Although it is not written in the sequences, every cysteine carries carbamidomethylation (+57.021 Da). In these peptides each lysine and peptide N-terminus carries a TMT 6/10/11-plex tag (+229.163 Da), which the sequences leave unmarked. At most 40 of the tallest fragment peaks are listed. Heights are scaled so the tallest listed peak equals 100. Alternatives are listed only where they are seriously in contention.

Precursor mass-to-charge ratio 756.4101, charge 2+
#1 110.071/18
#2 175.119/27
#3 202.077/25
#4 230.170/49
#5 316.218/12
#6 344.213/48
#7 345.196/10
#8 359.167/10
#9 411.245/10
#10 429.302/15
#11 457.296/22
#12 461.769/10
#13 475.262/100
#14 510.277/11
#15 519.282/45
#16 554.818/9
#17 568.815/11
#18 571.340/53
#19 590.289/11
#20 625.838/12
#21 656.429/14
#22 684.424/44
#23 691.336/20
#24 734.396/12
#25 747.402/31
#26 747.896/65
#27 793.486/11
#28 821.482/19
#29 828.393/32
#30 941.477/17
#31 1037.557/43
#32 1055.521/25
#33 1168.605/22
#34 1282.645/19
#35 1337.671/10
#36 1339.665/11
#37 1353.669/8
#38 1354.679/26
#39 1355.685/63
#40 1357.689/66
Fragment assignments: imm(H) = 110.071 | y1 = 175.119 | tag ion = 230.170 | a1 = 316.218 | b1 = 344.213 | y3-17 = 359.167 | b5(2+) = 411.245 | a2 = 429.302 | b2 = 457.296 | b6(2+) = 461.769 | y4 = 475.262 | b7-18(2+) = 510.277 | b7(2+) = 519.282 | b8(2+) = 568.815 | b3 = 571.340 | y5 = 590.289 | b9(2+) = 625.838 | a4 = 656.429 | b4 = 684.424 | y6 = 691.336 | precursor-18(2+) = 747.402 | precursor-17(2+) = 747.896 | a5 = 793.486 | b5 = 821.482 | y7 = 828.393 | y8 = 941.477 | b7 = 1037.557 | y9 = 1055.521 | y10 = 1168.605
Peptide candidates: {"NLNLHTDVNSR": "high"}
PTMs: only the fixed ones; Calculated mass: 1510.8055 Da; Mass error: +0.1 ppm; Intensity explained: 76%; Cleavages seen: 10 of 10

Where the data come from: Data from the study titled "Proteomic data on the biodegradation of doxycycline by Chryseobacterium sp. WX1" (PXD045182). Sample species: Chryseobacterium sp. P567. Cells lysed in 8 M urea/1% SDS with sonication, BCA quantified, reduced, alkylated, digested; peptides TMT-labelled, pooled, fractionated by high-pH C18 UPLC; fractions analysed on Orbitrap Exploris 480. Recorded for this sample: strain: WX1; material: cells; time: 24 h; medium: doxycycline degradation medium. Protease for the digest: trypsin. The mass spectrometer used was Orbitrap Exploris 480, with HCD as the fragmentation method.